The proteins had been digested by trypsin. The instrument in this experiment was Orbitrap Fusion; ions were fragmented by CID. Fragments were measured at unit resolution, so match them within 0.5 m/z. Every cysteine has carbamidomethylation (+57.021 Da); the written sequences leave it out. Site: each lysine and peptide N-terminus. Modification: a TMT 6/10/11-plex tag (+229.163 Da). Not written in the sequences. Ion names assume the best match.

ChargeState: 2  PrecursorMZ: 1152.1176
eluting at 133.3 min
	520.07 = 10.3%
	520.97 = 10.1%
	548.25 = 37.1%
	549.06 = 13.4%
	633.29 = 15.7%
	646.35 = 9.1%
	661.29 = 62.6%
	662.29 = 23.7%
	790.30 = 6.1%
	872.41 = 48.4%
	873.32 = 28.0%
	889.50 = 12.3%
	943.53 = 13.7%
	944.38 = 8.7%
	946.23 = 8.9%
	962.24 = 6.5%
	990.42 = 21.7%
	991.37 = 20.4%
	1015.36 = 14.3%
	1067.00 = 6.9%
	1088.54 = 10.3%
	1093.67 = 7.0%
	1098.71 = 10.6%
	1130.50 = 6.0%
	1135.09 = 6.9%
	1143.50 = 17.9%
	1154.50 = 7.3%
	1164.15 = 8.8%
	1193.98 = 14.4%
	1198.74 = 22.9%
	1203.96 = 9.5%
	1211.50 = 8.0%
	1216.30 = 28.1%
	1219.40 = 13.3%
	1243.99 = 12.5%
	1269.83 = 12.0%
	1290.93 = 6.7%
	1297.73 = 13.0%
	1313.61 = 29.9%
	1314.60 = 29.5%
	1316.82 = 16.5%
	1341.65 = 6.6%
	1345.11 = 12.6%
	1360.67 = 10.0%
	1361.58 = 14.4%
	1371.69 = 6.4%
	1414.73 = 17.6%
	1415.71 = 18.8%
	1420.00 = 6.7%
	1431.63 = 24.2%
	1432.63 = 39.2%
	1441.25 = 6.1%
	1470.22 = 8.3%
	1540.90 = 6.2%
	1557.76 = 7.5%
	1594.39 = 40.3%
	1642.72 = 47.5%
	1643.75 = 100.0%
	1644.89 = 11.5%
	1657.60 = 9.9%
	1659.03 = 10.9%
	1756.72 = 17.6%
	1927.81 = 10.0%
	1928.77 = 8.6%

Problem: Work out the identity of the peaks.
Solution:
| m/z | ion |
|---|---|
| 646.35 | y4 |
| 872.41 | y6 |
| 943.53 | y7 |
| 1313.61 | y11 |
| 1414.73 | y12 |
| 1642.72 | y14 |
| 548.25 | b4 |
| 661.29 | b5 |
| 889.50 | b7 |
| 990.42 | b8 |
| 1360.67 | b12 |
| 1431.63 | b13 |
| 1657.60 | b15 |
| 1927.81 | b18 |
| 633.29 | a5 |
| 549.06 | b4 isotope |
| 662.29 | b5 isotope |
| 873.32 | y6 isotope |
| 944.38 | y7 isotope |
| 1314.60 | y11 isotope |
| 1415.71 | y12 isotope |
| 1928.77 | b18 isotope |

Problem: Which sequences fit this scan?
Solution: GGGFLPMTPMAAAPEGNVK
Probability: 0.99
Also possible: n/a

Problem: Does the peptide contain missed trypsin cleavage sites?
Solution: Missed sites: 0.

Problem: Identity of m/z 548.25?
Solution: m/z 548.25 = b4; the first 4 residues (GGGF), charge 1+.

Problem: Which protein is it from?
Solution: Inositol 1,4,5-trisphosphate-gated calcium channel ITPR1 (ITPR1, Q14643), residues 948 to 966.

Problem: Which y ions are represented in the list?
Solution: y4, y6, y7, y11, y12 and y14.